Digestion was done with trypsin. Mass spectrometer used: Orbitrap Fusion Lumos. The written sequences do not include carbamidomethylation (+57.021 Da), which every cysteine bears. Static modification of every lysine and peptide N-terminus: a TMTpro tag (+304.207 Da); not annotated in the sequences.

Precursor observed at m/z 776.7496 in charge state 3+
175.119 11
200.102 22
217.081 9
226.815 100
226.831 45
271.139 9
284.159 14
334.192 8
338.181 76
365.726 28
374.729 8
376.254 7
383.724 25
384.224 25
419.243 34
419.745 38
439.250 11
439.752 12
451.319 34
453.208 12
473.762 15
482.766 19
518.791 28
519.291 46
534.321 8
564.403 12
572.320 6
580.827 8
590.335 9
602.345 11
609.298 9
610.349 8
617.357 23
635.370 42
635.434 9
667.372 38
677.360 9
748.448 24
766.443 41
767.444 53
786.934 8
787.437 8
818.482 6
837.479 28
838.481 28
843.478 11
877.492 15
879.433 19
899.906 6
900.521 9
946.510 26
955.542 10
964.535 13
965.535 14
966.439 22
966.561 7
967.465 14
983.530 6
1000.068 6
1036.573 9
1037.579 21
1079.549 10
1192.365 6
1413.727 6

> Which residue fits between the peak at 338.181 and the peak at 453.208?
Observed difference: 115.027. Matching residue: asparagine (N) with deamidation. Residue mass: 115.027.

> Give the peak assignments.
  175.119 y1 +R
  338.181 y2 +Y
  453.208 y3 +N(deam)
  609.298 y5 +GV
  879.433 y8 +GNV
  1079.549 y10 +LS
  376.254 b1 +A
  534.321 b3 +SA
  635.370 b4 +T
  748.448 b5 +I
  877.492 b6 +E
  964.535 b7 +S
  617.357 b4-H2O
  946.510 b7-H2O
  271.139 internal-GNV
  965.535 b7 isotope

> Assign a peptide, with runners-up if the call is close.
ASATIESLTALSGNVGVN(deam)YR, confident, 99%

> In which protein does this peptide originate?
Uncharacterized protein (Bd2005, Q6MLK3), residues 94 to 113.

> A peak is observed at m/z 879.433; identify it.
At m/z 879.433 the ion is y8, which denotes the last 8 residues (GNVGVNYR), charge 1+.

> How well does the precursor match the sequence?
The computed m/z is 776.7504; the error is therefore -1.0 ppm.